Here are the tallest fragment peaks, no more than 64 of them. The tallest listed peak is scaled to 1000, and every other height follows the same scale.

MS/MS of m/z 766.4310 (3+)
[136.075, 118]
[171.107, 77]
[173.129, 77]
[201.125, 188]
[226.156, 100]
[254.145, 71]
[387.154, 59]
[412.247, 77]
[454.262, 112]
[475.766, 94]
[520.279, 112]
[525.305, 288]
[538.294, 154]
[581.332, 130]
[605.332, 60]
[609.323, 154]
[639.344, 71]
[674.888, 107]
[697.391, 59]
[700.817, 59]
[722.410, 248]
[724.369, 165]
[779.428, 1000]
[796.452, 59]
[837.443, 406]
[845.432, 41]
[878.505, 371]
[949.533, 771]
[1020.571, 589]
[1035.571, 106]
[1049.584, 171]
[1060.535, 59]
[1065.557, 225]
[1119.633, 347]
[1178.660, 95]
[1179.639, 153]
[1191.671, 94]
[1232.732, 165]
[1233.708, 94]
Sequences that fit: {"DLPGVVGQADIIVAAVGIAEYVK": "very high, 99%"}
Molecular formula: C105H173N25O32 | Theoretical neutral mass: 2296.2678 Da | Matched intensity: 69% | Bonds covered: 11 of 22 | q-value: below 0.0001 | Observed mass: 2296.271 Da | Order not shown by the fragments: D1-V6, G7-A9, D10-I11, E20-K23
Interpreted peaks:
- 136.08: imm. Y
- 201.13: a2+
- 520.28: y4-H2O+
- 538.29: y4+
- 581.33: b6+
- 609.32: y5+
- 722.41: y6+
- 779.43: y7+
- 837.44: b9+
- 878.51: y8+
- 949.53: y9+
- 1020.57: y10+
- 1065.56: b11+
- 1119.63: y11+
- 1178.66: b12+
- 1232.73: y12+

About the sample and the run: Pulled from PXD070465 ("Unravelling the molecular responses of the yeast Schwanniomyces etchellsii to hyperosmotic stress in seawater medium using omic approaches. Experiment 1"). Sample conditions: organism: Schwanniomyces etchellsii; strain: CECT 11406; material: yeast cells. Digestion protease: trypsin. The instrument was TripleTOF 6600+.